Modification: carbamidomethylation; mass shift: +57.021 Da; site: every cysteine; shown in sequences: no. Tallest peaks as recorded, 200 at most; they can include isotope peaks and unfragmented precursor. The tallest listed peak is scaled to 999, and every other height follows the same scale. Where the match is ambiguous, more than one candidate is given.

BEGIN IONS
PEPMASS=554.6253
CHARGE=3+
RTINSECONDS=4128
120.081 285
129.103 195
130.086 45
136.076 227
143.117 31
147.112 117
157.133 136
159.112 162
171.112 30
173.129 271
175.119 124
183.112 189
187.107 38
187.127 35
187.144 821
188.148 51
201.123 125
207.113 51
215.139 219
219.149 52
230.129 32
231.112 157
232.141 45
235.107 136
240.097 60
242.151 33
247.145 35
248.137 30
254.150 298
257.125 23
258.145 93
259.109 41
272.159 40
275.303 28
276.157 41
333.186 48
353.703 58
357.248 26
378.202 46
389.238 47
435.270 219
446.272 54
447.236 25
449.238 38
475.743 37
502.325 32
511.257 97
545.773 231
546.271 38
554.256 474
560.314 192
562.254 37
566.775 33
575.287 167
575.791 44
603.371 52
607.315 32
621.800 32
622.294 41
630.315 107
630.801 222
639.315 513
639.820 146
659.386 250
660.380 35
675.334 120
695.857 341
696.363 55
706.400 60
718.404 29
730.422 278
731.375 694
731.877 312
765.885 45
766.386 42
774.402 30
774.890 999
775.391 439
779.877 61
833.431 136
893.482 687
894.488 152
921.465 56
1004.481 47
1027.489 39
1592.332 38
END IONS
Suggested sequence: LSAIQQAEDRDLFR [99%]
Modifications: none
Chemical formula: C71H116N22O24
Calculated monoisotopic mass: 1660.8533 Da
Error: +0.5 ppm
Bond coverage: 10 of 13
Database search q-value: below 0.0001
Protein: Carbamoyl phosphate synthase pyrimidine-specific large chain (pyrAB, P25994)
Protein positions: 120-133
Organism: Bacillus subtilis
Residues whose order the peaks leave open: E8-D9, R10-D11, L12-F13
What each peak is: 774.890 y13²⁺; 731.375 y12²⁺; 639.315 y10²⁺; 775.391 y13²⁺ iso1; 695.857 y11²⁺; 731.877 y12²⁺ iso1; 254.150 b3-H2O; 120.081 imm F; 173.129 a2; 630.801 y10-NH3²⁺; 435.270 y3; 183.112 b2-H2O; 575.287 y9²⁺; 639.820 y10²⁺ iso1; 201.123 b2; 175.119 y1; 630.315 y10-H2O²⁺; 511.257 y8²⁺; 706.400 y5; 353.703 y5²⁺; 696.363 y11²⁺ iso1; 1004.481 y8-NH3; 765.885 y13-H2O²⁺; 575.791 y9²⁺ iso1; 766.386 y13-H2O²⁺ iso1; 272.159 b3; 475.743 y7²⁺; 242.151 internal IQ; 566.775 y9-NH3²⁺; 257.125 internal QQ

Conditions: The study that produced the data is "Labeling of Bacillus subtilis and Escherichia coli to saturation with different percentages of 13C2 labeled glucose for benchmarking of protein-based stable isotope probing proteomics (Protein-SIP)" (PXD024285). Species listed for the study: Escherichia coli and Bacillus subtilis subsp. subtilis 6051-HGW. Conditions of this sample: strain: ATCC 6051; material: cells; medium: Bacillus minimal medium with glucose; treatment: glucose-2-13C labeling; dose: 0% 13C2 glucose (natural abundance). Protein cleavage by trypsin. Mass spectrometer Q Exactive Plus, fragmentation HCD.